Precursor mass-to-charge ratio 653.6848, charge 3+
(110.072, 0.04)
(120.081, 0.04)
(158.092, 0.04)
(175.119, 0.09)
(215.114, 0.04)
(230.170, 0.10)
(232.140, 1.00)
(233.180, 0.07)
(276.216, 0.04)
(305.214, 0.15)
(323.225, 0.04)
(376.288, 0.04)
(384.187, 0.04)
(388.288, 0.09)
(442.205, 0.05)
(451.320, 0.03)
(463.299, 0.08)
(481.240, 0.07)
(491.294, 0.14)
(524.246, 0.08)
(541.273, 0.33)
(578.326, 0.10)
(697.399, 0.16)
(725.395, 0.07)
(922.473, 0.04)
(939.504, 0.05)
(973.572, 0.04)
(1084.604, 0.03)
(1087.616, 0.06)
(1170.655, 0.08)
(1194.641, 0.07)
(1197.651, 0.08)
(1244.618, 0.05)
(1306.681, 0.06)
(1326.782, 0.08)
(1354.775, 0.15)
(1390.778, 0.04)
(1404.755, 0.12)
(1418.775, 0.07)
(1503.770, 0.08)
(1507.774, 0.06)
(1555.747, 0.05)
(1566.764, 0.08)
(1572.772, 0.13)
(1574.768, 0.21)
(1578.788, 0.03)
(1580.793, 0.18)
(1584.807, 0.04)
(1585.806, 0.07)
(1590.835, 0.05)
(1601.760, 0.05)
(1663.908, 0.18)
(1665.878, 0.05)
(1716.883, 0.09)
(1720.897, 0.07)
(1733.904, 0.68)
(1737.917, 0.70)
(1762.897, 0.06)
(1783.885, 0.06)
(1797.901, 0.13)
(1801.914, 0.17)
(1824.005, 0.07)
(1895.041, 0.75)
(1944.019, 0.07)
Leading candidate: (+304.21)-WSFM(+15.99)NK(+304.21)PPDGR
P(correct): 0.99
Modifications: a TMTpro tag on the N-terminus, oxidation on M4 and a TMTpro tag on K6; Elemental formula: C76[13C]14H137N19[15N]4O23S; Calculated monoisotopic mass: 1958.0329 Da; Source protein: NADH dehydrogenase [ubiquinone] flavoprotein 1, mitochondrial (NDUFV1, A0A9F2WE51); Taxon: Python bivittatus; Measured neutral mass: 1958.033 Da; Stretches of unproven order: P7-D9
Peak annotations:
120.081	imm F
158.092	y1-17
175.119	y1
215.114	y2-17
232.140	y2
305.214	whole tag
463.299	a1
491.294	b1
524.246	y5-17
541.273	y5
578.326	b2
697.399	a3
725.395	b3
922.473	b5-64
973.572	y6
1087.616	y7
1170.655	y8-64
1354.775	b6-64
1390.778	a6
1404.755	y10-64
1418.775	b6
1663.908	b9-64

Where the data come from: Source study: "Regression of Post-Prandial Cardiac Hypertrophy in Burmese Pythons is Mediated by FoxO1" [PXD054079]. Sample organism: Python bivittatus. Ventricle lysed in SDS buffer, reduced/alkylated, SP3 digestion with Lys-C/trypsin, TMTpro 16-plex labelling, high-pH reversed-phase fractionation into 12 fractions, nano C18 LC on Q Exactive HF-X, HCD MS2 data-dependent top-15. Sample details: material: heart ventricle tissue; mixed: pooled feeding timepoints (TMT multiplex). enzyme=trypsin. The experiment used Q Exactive HF-X as its mass spectrometer. Processing: isotope clusters collapsed and converted to charge 1; other peaks left as measured.